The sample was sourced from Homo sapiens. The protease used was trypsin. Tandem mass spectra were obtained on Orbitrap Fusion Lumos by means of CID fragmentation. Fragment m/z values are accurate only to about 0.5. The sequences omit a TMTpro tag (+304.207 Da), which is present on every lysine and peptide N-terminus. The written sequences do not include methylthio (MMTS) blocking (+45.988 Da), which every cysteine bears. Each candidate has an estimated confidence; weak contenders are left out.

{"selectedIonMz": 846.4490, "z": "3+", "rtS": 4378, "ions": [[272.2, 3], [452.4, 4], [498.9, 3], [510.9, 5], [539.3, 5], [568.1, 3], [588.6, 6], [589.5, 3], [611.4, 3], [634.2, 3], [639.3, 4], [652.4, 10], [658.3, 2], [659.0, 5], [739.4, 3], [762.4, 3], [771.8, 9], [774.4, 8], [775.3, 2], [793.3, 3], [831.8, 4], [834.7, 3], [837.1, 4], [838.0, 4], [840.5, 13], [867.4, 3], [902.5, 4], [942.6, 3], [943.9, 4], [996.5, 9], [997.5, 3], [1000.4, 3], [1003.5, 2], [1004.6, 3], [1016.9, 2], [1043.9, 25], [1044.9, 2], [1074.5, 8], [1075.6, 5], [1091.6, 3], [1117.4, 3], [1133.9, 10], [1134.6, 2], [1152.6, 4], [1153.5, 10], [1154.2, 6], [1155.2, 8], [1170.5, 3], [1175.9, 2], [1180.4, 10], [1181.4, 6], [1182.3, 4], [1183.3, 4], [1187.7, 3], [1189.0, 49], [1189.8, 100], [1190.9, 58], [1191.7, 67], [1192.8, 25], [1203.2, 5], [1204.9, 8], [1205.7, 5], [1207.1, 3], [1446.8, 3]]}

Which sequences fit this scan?
FSLSQESSYIATQYSLRPR
Estimated probability: 99%

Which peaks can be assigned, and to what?
y2+ at 272.2; b1+ at 452.4; b2+ at 539.3; y5-NH3+ at 611.4; b3+ at 652.4; b4+ at 739.4; y13++ at 771.8; y6-NH3+ at 774.4; y6-NH3+ isotope at 775.3; precursor-H2O+++ at 840.5; b5+ at 867.4; y7-NH3+ at 902.5; b6+ at 996.5; b6+ isotope at 997.5; y8-NH3+ at 1003.5; y18++ at 1043.9; y9-NH3+ at 1074.5; y9-NH3+ isotope at 1075.6; y9+ at 1091.6; b17++ at 1133.9; b8-H2O+ at 1152.6; b8-NH3+ at 1153.5; b8+ at 1170.5; y10+ at 1204.9; b10+ at 1446.8

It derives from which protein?
Delta(14)-sterol reductase LBR (LBR, Q14739), residues 153 to 171.